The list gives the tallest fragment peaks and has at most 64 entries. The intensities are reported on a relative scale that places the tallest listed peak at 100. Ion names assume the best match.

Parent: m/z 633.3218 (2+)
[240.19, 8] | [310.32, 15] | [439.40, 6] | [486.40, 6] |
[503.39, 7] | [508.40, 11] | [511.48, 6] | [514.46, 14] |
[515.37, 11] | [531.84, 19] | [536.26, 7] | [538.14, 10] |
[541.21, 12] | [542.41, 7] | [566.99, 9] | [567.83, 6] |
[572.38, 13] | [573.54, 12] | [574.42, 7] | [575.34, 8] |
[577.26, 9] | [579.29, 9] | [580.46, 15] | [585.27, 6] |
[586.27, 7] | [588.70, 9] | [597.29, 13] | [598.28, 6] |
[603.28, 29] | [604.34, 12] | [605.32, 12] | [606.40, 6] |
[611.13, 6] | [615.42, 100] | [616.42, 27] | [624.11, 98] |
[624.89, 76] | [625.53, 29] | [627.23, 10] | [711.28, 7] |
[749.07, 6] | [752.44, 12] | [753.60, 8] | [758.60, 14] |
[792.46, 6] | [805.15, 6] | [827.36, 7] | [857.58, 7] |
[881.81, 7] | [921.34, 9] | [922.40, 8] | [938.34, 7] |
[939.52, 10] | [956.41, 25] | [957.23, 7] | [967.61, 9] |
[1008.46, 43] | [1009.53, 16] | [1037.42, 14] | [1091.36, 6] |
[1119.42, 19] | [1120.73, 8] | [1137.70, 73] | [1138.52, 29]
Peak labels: 310.32 -> y2 | 572.38 -> y4 | 758.60 -> y6 | 921.34 -> y7 | 1008.46 -> y8 | 1137.70 -> y9 | 508.40 -> b4 | 857.58 -> b7 | 956.41 -> b8 | 240.19 -> b2-H2O | 577.26 -> b5-H2O | 939.52 -> b8-NH3 | 624.11 -> prec-H2O^2 | 957.23 -> b8+i | 1009.53 -> y8+i | 1138.52 -> y9+i
Likeliest peptide: KESYSVYVYK (highly likely); else [Ammonia-loss]-QAEKAK[Oxidation]DSVYK (less likely)
The fragments do not clearly separate these candidates.
Mods: none
Formula: C60H88N12O18
Theoretical neutral mass: 1264.6340 Da
Precursor mass error: -3.9 ppm
Backbone bonds with an ion: 7 of 9
Observed mass: 1264.629 Da

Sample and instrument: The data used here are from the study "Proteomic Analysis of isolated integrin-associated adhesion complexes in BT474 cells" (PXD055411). Sample origin: Homo sapiens. Conditions of this sample: strain: BT474; material: isolated integrin-associated adhesion complexes. The instrument in this experiment was LTQ FT. The fragment scans are low resolution (about ±0.5 m/z).